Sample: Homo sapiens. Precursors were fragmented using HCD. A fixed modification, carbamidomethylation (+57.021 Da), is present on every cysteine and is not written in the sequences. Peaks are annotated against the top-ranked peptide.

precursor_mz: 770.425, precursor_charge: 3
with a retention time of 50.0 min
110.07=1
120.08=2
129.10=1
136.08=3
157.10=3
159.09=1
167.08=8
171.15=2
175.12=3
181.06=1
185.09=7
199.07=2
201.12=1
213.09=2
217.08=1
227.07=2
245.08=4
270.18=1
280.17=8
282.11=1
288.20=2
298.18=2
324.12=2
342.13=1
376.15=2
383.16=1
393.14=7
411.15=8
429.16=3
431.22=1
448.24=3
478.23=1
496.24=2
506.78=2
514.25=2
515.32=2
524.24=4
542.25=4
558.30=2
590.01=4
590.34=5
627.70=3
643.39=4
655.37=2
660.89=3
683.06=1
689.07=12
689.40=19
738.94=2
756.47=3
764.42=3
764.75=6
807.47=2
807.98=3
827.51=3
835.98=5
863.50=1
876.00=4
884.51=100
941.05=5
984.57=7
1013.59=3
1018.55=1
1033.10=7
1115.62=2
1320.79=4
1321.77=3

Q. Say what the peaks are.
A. y1 175.12, y2 288.20, y4 515.32, y5 643.39, y6 756.47, y7 827.51, y8 1013.59, y11 1320.79, y11²⁺ 660.89, y12²⁺ 738.94, y13²⁺ 807.47, y14²⁺ 835.98, y15²⁺ 884.51, y16²⁺ 941.05, y17²⁺ 984.57, y18²⁺ 1033.10, y18³⁺ 689.07, b2 245.08, b3 342.13, b4 429.16, b5 542.25, y15-NH3²⁺ 876.00, b2-H2O 227.07, b3-H2O 324.12, b4-H2O 411.15, b5-H2O 524.24, a2 217.08, a5 514.25, parent-H2O³⁺ 764.42, parent-NH3³⁺ 764.75, int(PS-CO) 157.10, int(PS-H2O) 167.08, int(PS) 185.09, int(SL) 201.12, int(DP) 213.09, int(PSL-H2O) 280.17, int(PSL) 298.18, int(PGHR) 448.24, Imm-H 110.07, Imm-W 159.09, y18³⁺ 13C 689.40

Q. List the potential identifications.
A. EDPSLPGHRPPIWAIQVQLR
Confidence: 99%